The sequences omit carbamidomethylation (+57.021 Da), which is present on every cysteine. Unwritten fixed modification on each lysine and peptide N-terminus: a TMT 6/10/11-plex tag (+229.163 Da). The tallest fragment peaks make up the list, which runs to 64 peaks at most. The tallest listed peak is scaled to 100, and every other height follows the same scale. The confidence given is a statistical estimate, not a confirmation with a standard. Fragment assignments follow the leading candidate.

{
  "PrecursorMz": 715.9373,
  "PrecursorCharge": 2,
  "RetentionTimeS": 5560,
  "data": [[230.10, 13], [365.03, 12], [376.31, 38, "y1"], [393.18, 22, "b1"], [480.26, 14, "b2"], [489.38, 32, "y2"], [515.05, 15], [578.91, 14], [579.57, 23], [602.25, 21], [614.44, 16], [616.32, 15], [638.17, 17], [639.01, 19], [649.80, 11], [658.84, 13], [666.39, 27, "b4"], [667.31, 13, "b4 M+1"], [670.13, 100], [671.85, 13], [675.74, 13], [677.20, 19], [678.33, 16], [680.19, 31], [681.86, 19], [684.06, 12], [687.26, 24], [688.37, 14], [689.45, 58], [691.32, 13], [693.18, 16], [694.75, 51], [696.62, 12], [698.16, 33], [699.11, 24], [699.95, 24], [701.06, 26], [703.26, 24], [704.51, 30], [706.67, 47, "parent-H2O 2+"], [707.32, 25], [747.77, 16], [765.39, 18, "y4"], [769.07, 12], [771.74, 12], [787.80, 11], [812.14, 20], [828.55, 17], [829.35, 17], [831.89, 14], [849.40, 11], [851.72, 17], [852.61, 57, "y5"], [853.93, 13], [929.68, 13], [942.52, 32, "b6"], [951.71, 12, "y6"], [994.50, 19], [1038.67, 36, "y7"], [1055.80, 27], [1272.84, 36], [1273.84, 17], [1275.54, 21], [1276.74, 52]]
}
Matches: {"YSVSYLLK": "99%"}
Modifications: only the fixed ones; Chemical formula: C63[13C]8H113N11[15N]2O17; Calculated mass: 1429.8586 Da; Matched intensity: 24%; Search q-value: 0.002; Source protein: Filamin-A (FLNA, P21333); Residues: 2614-2621; Order not fixed by the main ion series: Y5-L6

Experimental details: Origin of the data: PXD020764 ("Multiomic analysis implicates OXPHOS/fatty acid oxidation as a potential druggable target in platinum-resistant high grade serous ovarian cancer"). The specimen is from Homo sapiens. Paired high grade serous ovarian cancer cell lines taken from three patients before and after acquiring platinum resistance were treated with carboplatin (8 and 24 hours) or vehicle, in biological triplicate, and profiled by multiomics to find pathways linked to resistance. These runs are the acetylome of the cell lines, multiplexed as six TMT-10plex groups, each with a pooled bridge channel. Conditions of this sample: material: cells; health: high grade serous ovarian cancer; extract: acetyl-lysine peptide enrichment (acetylome); multiplexed conditions: cell line pairs (platinum-sensitive and resistant), carboplatin 8 h, 24 h or vehicle, plus bridge channel. The peptides result from digestion with trypsin. Instrument and fragmentation method: Orbitrap Fusion, CID. Low-resolution MS/MS; allow 0.5 m/z on fragment masses.